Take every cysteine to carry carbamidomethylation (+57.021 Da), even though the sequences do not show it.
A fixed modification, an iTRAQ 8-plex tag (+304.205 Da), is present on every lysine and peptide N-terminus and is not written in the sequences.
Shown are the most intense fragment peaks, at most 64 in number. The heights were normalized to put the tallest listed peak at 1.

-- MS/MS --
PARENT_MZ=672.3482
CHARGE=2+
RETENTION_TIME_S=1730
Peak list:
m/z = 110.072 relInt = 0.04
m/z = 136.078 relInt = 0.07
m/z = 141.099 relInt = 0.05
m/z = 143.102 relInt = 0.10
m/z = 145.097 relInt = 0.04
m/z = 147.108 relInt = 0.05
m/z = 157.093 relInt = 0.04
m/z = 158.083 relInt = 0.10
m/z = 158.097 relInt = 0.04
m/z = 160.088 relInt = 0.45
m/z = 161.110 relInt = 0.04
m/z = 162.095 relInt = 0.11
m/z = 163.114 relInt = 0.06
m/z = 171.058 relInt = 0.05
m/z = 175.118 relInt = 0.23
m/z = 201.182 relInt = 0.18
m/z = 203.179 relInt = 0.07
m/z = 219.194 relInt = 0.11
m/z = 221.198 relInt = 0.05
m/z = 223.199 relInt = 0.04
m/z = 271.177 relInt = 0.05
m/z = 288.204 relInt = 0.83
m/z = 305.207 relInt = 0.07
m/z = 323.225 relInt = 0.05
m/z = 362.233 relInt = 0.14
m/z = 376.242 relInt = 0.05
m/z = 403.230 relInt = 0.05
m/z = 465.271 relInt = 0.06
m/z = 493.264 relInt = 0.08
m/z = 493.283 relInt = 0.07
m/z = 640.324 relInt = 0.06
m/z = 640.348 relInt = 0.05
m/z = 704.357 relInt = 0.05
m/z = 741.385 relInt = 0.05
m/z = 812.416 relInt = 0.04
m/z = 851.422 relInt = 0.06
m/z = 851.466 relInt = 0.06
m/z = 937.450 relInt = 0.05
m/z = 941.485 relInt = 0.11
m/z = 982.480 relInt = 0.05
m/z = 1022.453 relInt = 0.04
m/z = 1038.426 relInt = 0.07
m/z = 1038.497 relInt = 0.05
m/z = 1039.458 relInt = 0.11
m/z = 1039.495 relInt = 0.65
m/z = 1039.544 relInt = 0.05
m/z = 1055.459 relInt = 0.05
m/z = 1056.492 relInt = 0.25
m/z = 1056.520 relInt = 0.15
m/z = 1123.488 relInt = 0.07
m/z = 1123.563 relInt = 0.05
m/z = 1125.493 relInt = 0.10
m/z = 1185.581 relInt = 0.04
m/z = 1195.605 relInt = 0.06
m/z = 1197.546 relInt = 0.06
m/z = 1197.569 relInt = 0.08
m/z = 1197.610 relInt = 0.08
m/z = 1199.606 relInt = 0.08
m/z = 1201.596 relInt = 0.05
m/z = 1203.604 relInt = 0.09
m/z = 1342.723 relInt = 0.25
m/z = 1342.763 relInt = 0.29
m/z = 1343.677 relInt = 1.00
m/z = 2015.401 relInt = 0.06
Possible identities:
- GMFTAEDLR (prob. 99%)
Modifications: only the fixed ones
Calculated mass: 1342.6858 Da
Precursor mass error: -2.9 ppm
Intensity explained: 28%
Cleavages seen: 8 of 8
Source protein: V-type proton ATPase subunit F (Atp6v1f, Q9D1K2)
Residues: 111-119
Species: Mus musculus
Observed mass: 1342.682 Da
Fragment matches: y1 = 175.118, y2 = 288.204, y3 = 403.230, y6 = 704.357, y7 = 851.422, y8 = 982.480, b1 = 362.233, b2 = 493.283, b3 = 640.348, b4 = 741.385, b5 = 812.416, b6 = 941.485, b7 = 1056.492, y2-NH3 = 271.177, b7-H2O = 1038.497, a2 = 465.271

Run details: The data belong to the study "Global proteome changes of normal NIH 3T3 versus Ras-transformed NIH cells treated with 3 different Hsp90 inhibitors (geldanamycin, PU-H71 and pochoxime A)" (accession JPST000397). In terms of species, the sample is from Mus musculus. Experimental condition: material: cultured fibroblast cells; time: 24 h treatment; medium: DMEM with 10% fetal bovine serum; mixed in run: normal NIH-3T3 and Ras-transformed NIH-3T3 cells treated with vehicle (DMSO), geldanamycin, PU-H71 or pochoxime A. Proteins were digested with trypsin. The instrument was TripleTOF 5600.